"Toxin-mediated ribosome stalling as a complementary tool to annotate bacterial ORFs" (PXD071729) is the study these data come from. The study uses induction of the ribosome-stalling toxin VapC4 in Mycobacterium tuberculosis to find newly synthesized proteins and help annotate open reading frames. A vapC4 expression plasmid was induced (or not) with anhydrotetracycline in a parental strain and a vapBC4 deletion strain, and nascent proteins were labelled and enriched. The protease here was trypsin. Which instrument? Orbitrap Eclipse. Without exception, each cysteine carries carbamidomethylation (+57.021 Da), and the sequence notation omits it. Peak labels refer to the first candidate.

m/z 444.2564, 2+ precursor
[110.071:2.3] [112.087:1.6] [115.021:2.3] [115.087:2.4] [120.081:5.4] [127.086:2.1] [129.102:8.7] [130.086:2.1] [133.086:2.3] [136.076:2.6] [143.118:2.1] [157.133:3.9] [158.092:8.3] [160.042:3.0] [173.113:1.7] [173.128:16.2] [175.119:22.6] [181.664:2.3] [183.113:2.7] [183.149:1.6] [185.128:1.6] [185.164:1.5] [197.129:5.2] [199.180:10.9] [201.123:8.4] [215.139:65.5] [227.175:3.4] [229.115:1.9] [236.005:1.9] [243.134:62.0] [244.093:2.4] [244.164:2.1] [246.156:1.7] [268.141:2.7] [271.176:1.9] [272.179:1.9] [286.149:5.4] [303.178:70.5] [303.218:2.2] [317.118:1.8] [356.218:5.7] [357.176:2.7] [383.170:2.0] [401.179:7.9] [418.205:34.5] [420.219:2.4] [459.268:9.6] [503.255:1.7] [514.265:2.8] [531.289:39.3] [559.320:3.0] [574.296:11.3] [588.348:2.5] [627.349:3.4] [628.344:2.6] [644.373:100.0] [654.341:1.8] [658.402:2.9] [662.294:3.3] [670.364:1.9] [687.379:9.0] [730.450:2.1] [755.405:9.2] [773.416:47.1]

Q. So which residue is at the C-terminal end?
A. Arginine, written R.

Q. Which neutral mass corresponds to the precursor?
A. 886.498 Da [(m/z − 1.00728) × 2].

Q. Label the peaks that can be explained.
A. 175.119 -> y(1) +R | 303.178 -> y(2) +Q | 418.205 -> y(3) +D | 531.289 -> y(4) +L | 201.123 -> b(2) +VT | 158.092 -> y(1)-NH3 | 286.149 -> y(2)-NH3 | 401.179 -> y(3)-NH3 | 514.265 -> y(4)-NH3 | 670.364 -> y(5)-NH3 | 183.113 -> b(2)-H2O | 173.128 -> a(2) | 357.176 -> internal LDQ | 112.087 -> immonium R-NH3

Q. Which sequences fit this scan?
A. VTRLDQR
Reliability: probable, 90%
Close rivals: IELIDGAR isolated at M+1, unlikely, 5%